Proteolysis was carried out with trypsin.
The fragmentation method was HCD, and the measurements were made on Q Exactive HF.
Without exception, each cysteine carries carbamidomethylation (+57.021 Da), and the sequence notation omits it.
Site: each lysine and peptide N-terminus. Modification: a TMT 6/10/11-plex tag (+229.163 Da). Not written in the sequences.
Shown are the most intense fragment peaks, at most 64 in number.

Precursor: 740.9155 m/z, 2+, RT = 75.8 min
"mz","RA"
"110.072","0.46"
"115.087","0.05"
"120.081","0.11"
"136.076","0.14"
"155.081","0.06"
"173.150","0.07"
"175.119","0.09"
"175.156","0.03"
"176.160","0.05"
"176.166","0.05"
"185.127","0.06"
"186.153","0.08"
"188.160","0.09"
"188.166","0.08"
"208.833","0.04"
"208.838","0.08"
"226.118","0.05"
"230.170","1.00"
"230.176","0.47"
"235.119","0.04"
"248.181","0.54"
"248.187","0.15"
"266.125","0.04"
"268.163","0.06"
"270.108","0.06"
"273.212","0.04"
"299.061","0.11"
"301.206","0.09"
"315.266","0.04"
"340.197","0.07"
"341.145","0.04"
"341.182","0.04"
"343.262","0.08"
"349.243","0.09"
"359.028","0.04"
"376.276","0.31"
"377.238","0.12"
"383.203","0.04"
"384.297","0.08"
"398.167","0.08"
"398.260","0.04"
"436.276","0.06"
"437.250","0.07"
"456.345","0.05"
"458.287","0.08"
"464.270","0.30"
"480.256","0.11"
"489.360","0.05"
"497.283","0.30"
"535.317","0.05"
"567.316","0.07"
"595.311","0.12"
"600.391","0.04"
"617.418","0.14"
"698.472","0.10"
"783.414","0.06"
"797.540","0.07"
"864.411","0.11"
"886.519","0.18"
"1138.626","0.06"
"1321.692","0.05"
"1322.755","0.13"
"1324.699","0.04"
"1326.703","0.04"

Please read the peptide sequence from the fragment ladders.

The precursor at m/z 740.9155, charge 2+, has a neutral mass of 1479.816 Da.

y ions: C-terminus first, starting mass water plus a proton (19.018):
y1 376.276: +357.258 = K(+229.16)
y2 489.360: +113.084 = L/I
y3 617.418: +128.058 = Q
y? 886.519: +269.101 = an unresolved gap
From the final y ion to the full peptide (MH+): 594.30 = an unresolved gap

Here is the b series, read from the N-terminus and starting from a proton (1.007):
b1 377.238: +376.231 = F with the terminal +229.16
b2 464.270: +87.032 = S
b3 595.311: +131.041 = M
b? 864.411: +269.100 = an unresolved gap
End of the b ladder to MH+ - H2O: 598.40 = an unresolved gap

Together the steps give FSM<gap 269.100>QLK, with each open stretch written as its mass. I and L are not distinguished.

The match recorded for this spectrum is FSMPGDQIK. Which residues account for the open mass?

269.100 Da is PGD, whose residues add up to 269.101.
Its calculated mass is 1479.816 Da, and the precursor gives 1479.816.

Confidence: secure
Peaks accounted for:
* 120.08 = immonium F
* 230.17 = intact tag
* 270.11 = int. PGD
* 349.24 = a1
* 376.28 = y1
* 377.24 = b1
* 398.17 = int. PGDQ
* 436.28 = a2
* 464.27 = b2
* 489.36 = y2
* 567.32 = a3
* 595.31 = b3
* 600.39 = y3-NH3
* 617.42 = y3
* 864.41 = b6
* 886.52 = y6